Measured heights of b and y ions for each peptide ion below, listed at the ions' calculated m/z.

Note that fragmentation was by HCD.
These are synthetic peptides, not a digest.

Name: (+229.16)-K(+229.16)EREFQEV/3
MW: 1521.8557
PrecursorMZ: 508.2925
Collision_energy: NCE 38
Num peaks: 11
118.086 73 y1
247.129 5 y2
294.218 11 b1^2
358.739 36 b2^2
436.790 16 b3^2
501.311 32 b4^2
574.845 100 b5^2
638.874 89 b6^2
703.396 50 b7^2
807.400 9 y6
936.442 5 y7

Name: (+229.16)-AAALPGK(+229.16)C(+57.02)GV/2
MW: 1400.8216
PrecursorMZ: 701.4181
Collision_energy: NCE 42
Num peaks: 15
301.207 44 b1
335.138 2 y3
372.244 59 b2
423.739 4 y6^2
443.282 100 b3
534.352 3 b7^2
556.366 35 b4
614.368 1 b8^2
692.396 5 y4
710.440 1 b6
749.418 6 y5
846.471 45 y6
959.555 5 y7
1030.592 2 y8
1101.629 3 y9

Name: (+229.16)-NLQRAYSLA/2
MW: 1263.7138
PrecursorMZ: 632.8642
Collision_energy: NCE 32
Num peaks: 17
203.139 22 y2
290.171 7 y3
344.213 33 b1
371.232 50 b4^2
406.751 20 b5^2
457.297 25 b2
488.282 31 b6^2
531.798 93 b7^2
585.356 25 b3
588.340 100 b8^2
680.373 9 y6
741.457 4 b4
808.431 12 y7
812.494 3 b5
921.515 16 y8
975.557 3 b6
1062.589 4 b7

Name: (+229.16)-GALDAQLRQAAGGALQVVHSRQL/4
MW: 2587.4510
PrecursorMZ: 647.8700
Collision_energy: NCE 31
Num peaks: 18
320.680 17 y5^2
370.214 11 y6^2
419.748 6 y7^2
483.778 6 y8^2
503.294 22 y4
586.340 17 b4
627.362 6 b10^2
640.353 50 y5
668.378 17 y13^2
719.902 33 b13^2
739.421 33 y6
755.420 100 b14^2
811.962 44 b15^2
838.489 22 y7
875.992 39 b16^2
925.526 17 b17^2
966.548 11 y8
975.060 6 b18^2

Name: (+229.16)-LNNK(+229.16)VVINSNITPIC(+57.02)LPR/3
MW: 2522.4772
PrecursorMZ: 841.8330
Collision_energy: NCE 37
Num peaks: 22
175.119 19 y1
272.172 35 y2
343.254 21 b1
385.256 6 y3
457.297 6 b2
464.803 40 b4^2
514.337 83 b5^2
545.286 12 y4
563.871 100 b6^2
571.340 6 b3
620.413 46 b7^2
677.435 44 b8^2
720.951 17 b9^2
755.423 62 y6
777.972 62 b10^2
834.514 19 b11^2
856.471 31 y7
885.038 25 b12^2
1083.598 10 y9
1170.630 19 y10
1284.673 19 y11
1397.757 10 y12